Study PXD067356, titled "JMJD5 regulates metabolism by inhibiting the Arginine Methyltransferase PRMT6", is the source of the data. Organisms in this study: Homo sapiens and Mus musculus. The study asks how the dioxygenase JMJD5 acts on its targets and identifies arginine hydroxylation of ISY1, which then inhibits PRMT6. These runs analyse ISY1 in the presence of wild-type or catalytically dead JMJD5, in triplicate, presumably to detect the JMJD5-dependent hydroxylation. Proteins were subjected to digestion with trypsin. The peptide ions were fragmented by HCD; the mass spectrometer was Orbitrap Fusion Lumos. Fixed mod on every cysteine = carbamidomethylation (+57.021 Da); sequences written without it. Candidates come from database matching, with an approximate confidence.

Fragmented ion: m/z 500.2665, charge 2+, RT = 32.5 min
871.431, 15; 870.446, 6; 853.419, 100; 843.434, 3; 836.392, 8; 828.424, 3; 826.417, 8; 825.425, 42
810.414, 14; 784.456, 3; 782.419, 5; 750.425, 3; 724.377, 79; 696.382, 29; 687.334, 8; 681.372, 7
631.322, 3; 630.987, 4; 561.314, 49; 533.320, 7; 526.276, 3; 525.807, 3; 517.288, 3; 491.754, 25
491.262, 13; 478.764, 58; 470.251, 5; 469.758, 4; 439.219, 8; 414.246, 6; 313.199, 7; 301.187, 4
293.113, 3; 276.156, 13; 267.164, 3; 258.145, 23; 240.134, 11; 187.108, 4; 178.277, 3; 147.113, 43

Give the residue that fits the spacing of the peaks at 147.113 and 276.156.
Measured gap 129.043 versus residue mass 129.043: a match to glutamate (E).

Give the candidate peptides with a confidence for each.
1. [Carbamyl]-LRTFYEK (85%)

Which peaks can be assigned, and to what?
y1: 147.113
y2-H2O: 258.145
y2: 276.156
internal-YE: 293.113
b2: 313.199
b3: 414.246
y3: 439.219
parent-H2O^2: 491.262
parent-NH3^2: 491.754
a4: 533.320
b4: 561.314
y5: 687.334
a5: 696.382
b5: 724.377
y6-H2O: 825.425
y6-NH3: 826.417
b6-NH3: 836.392
y6: 843.434
b6: 853.419

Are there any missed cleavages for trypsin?
1, located after R2.

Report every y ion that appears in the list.
y1, y2, y3, y5 and y6.

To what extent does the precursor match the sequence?
From the calculated m/z, 500.2665, an error of -0.1 ppm follows.

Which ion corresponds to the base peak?
The peak at m/z 853.419 belongs to b6, i.e. the first 6 residues (LRTFYE), charge 1+.